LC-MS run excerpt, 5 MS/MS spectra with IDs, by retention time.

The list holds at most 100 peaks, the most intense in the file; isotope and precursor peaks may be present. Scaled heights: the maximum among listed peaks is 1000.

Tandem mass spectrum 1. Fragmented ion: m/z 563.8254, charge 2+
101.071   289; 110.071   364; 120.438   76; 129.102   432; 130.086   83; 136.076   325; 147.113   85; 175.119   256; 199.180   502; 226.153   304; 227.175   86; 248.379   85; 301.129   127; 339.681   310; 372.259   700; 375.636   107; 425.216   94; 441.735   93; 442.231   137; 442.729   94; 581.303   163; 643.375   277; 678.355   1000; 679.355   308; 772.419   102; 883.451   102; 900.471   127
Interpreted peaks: 147.113 y1 +K, 372.259 y3 +PK, 643.375 y6 +GVD, 772.419 y7 +E, 900.471 y8 +Q, 227.175 b2 +IL, 129.102 y1-H2O, 130.086 y1-NH3, 883.451 y8-NH3, 441.735 y8-H2O 2+, 442.231 y8-NH3 2+, 199.180 a2, 101.071 imm(Q), 442.729 y8-NH3 2+ iso1
Leading candidate: ILQEGVDPKK
Posterior probability: 99%

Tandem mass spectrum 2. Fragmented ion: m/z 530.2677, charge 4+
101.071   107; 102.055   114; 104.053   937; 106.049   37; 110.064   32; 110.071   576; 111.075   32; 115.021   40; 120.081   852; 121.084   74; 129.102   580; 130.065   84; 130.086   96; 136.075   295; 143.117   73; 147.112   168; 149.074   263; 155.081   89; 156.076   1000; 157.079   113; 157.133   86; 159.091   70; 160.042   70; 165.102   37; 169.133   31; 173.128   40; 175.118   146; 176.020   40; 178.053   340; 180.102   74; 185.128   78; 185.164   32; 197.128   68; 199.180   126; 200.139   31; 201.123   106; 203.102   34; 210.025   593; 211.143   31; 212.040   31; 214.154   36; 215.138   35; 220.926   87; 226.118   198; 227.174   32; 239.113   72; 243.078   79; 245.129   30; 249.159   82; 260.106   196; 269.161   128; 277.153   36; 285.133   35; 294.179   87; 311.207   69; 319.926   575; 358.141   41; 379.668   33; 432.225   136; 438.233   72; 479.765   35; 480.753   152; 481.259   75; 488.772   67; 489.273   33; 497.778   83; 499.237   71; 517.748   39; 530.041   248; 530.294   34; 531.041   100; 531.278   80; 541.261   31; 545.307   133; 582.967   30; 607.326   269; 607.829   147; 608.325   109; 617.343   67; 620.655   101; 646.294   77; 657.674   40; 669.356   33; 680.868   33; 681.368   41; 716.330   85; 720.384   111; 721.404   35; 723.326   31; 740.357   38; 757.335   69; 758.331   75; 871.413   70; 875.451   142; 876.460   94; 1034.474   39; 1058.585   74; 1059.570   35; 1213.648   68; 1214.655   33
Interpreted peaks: 156.076 y1 +H, 269.161 y2 +I, 432.225 y3 +Y, 545.307 y4 +I, 875.451 y7 +SDK, 438.233 y7 2+, 1059.570 y9 +AI, 1213.648 y11 +PG, 607.326 y11 2+, 680.868 y12 2+ +F, 260.106 b2 +MQ, 758.331 b6, 379.668 b6 2+, 723.326 b13 2+, 243.078 b2-NH3, 155.081 int. PG, 157.133 int. AI-CO, 173.128 int. IS-CO, 185.128 int. AI, 201.123 int. IS, 226.118 int. PGA, 239.113 int. TH, 245.129 int. FP, 249.159 int. IY-CO, 277.153 int. IY, 285.133 int. HF, 541.261 int. PGAISD, 101.071 imm(Q), 104.053 imm(M), 110.071 imm(H), 120.081 imm(F), 136.075 imm(Y), 111.075 imm(H) iso1, 121.084 imm(F) iso1, 157.079 y1 iso1, 607.829 y11 2+ iso1, 681.368 y12 2+ iso1, 876.460 y7 iso1, 1214.655 y11 iso1
Leading candidate: MQIM[+15.9949]THFPGAISDKIYIH
Posterior probability: 99%

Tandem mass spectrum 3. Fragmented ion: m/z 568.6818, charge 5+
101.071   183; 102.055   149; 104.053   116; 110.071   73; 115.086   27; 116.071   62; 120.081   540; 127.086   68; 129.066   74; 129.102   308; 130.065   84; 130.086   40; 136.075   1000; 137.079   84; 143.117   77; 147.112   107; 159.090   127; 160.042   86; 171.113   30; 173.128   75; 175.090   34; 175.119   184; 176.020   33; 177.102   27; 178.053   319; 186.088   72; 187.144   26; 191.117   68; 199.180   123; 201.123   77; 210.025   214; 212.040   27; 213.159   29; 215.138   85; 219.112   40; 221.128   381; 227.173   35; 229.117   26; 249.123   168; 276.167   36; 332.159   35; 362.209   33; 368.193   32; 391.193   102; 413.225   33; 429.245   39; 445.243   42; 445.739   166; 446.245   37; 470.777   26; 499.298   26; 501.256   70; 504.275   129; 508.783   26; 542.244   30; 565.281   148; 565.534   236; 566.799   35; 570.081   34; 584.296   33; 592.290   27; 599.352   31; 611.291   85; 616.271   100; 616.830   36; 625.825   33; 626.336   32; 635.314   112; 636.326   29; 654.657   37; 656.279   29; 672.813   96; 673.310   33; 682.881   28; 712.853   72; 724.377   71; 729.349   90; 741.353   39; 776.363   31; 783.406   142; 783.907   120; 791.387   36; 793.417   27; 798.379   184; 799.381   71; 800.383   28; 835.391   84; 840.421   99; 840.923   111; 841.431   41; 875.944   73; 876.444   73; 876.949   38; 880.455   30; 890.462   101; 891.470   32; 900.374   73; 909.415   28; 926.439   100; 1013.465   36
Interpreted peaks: 175.119 y1 +R, 391.193 y3 +TD, 504.275 y4 +L, 635.314 y5 +M, 798.379 y6 +Y, 926.439 y7 +Q, 508.783 b9 2+, 625.825 b11 2+ +FS, 783.406 b14 2+ +ISD, 840.421 b15 2+ +N, 875.944 b16 2+ +A, 584.296 b16 3+, 909.415 y7-NH3, 616.830 b11-H2O 2+, 565.281 precursor-NH3 5+, 101.071 imm(Q), 102.055 imm(E), 104.053 imm(M), 110.071 imm(H), 120.081 imm(F), 136.075 imm(Y), 137.079 imm(Y) iso1, 783.907 b14 2+ iso1, 799.381 y6 iso1, 800.383 y6 iso2, 840.923 b15 2+ iso1, 841.431 b15 2+ iso2, 876.444 b16 2+ iso1, 876.949 b16 2+ iso2
Leading candidate: KRSEAPPHIFSISDNAYQYMLTDR
Posterior probability: 90%

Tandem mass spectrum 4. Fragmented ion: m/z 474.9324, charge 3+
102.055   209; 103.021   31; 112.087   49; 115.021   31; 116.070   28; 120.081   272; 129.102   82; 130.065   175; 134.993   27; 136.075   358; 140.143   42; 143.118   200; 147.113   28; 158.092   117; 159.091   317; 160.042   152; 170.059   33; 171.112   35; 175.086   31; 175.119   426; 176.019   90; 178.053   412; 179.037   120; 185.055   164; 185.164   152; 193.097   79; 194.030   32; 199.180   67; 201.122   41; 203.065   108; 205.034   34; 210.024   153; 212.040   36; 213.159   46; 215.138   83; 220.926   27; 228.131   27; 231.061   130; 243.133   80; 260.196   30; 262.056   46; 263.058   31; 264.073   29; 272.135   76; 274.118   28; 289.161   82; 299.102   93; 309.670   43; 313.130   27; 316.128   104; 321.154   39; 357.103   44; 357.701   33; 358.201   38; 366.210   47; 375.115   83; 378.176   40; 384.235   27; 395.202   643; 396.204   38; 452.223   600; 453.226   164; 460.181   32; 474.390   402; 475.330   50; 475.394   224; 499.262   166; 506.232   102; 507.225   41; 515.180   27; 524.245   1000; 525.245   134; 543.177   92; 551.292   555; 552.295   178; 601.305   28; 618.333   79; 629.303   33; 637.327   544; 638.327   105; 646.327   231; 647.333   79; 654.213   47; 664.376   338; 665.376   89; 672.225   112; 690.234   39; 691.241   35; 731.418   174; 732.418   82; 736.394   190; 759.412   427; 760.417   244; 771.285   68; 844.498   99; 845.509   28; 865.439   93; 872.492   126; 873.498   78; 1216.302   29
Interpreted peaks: 175.119 y1 +R, 289.161 y2 +N, 452.223 y3 +Y, 551.292 y4 +V, 664.376 y5 +L, 228.131 b2 +NL, 384.235 b3 +R, 499.262 b4 +D, 646.327 b5 +F, 759.412 b6 +L, 872.492 b7 +L, 158.092 y1-NH3, 272.135 y2-NH3, 629.303 b5-NH3, 618.333 a5, 731.418 a6, 844.498 a7, 112.087 imm(R-NH3), 120.081 imm(F), 136.075 imm(Y), 453.226 y3 iso1, 552.295 y4 iso1, 647.333 b5 iso1, 665.376 y5 iso1, 732.418 a6 iso1, 760.417 b6 iso1, 845.509 a7 iso1, 873.498 b7 iso1
Leading candidate: NLRDFLLVYNR
Posterior probability: 99%
Likely co-fragmented peptide: DDGSWEVIEGYR, charge 3, m/z 475.88; its peaks: 231.061 b2, 375.115 b4, 395.202 y3, 524.245 y4, 637.327 y5, 690.234 b6, 736.394 y6, 865.439 y7

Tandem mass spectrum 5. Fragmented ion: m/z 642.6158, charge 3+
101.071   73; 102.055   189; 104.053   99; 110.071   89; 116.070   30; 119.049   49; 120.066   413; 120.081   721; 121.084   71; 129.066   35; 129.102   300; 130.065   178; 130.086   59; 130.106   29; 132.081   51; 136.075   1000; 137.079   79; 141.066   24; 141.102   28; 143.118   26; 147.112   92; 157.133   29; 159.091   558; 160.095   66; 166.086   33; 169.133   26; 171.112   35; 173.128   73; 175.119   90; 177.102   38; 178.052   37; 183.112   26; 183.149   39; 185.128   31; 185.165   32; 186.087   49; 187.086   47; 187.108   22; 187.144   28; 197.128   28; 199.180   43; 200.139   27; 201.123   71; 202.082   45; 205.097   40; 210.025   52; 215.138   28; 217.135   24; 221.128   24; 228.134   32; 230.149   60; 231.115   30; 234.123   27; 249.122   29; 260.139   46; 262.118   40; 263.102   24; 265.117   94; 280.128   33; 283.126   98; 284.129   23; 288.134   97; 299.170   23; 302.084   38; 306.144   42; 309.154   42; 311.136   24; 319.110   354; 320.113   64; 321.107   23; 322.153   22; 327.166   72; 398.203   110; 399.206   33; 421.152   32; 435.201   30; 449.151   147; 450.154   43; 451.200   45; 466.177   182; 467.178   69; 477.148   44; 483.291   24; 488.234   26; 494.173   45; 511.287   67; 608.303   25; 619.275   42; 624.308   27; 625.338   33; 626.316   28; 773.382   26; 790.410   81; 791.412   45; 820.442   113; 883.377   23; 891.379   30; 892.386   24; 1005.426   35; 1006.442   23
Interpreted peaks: 120.066 y1 +T, 283.126 y2 +Y, 230.149 b2 +TK, 488.234 b4 +EE, 619.275 b5 +M, 891.379 b8 +SNA, 1005.426 b9 +N, 102.055 y1-H2O, 265.117 y2-H2O, 451.200 y3-H2O, 177.102 int. FG-CO, 186.087 int. NA, 202.082 int. SN, 205.097 int. FG, 221.128 int. FT-CO, 234.123 int. NF-CO, 249.122 int. FT, 260.139 int. TW-CO, 262.118 int. NF, 288.134 int. TW, 306.144 int. GFT, 435.201 int. FTW, 104.053 imm(M), 120.081 imm(F), 136.075 imm(Y), 159.091 imm(W), 121.084 imm(F) iso1, 137.079 imm(Y) iso1, 160.095 imm(W) iso1, 284.129 y2 iso1, 892.386 b8 iso1
Leading candidate: TKEEMSNANFGFTWYT
Posterior probability: 90%

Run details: The study's record names Homo sapiens and Mus musculus. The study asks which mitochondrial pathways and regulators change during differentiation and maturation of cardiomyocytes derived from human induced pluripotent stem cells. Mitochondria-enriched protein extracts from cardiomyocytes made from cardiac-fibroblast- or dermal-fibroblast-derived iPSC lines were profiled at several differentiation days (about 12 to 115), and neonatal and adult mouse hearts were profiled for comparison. The sample: material: heart; time: adult (90 days); extract: mitochondria-enriched protein extract. Protease: trypsin. The instrument used was Q Exactive.